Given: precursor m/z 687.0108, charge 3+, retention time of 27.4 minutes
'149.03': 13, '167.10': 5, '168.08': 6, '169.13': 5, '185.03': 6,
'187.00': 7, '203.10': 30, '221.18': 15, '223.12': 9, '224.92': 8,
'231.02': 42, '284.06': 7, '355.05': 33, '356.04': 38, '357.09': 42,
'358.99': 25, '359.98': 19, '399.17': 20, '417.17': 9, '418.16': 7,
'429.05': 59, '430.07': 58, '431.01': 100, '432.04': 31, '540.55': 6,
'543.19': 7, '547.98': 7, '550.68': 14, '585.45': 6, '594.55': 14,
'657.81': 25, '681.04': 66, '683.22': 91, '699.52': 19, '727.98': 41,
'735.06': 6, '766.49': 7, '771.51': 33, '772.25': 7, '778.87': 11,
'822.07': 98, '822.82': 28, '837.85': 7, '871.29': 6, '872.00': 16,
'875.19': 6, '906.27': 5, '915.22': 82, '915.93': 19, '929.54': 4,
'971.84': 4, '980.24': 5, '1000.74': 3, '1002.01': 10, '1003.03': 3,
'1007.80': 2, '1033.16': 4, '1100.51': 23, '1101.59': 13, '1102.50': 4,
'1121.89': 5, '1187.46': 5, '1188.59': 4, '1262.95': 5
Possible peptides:
#1 TESVTSGPLSPEGSPSKSPSK | high
Elemental formula: C86H143N23O35; Calculated mass: 2058.0117 Da; Mass error: -0.5 ppm; Share of listed intensity explained: 39%; Protein: Beta-adducin (Add2, Q9QYB8); Precursor neutral mass: 2058.011 Da; Residues the ladder does not order: T1-E2, P8-L9, P11-K21
Marked peaks: [(203.10, "a2"), (231.02, "b2"), (399.17, "b4-H2O"), (417.17, "b4"), (550.68, "y11^2+"), (594.55, "y12^2+"), (681.04, "precursor-H2O^3+"), (699.52, "y14^2+"), (727.98, "y15^2+"), (771.51, "y16^2+"), (822.07, "y17^2+"), (871.29, "y18^2+"), (915.22, "y19^2+"), (1100.51, "y11"), (1101.59, "y11 iso1"), (1187.46, "y12"), (1188.59, "y12 iso1")]

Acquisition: The specimen is from Mus musculus. Experimental condition: strain: Swiss; material: brain synaptic membrane fraction; time: postnatal day 15; extract: immunoprecipitation, on-bead tryptic digest. Protein cleavage by trypsin. The mass spectrometer used was Orbitrap Fusion Lumos, with HCD as the fragmentation method. The fragment scans are low resolution (about ±0.5 m/z).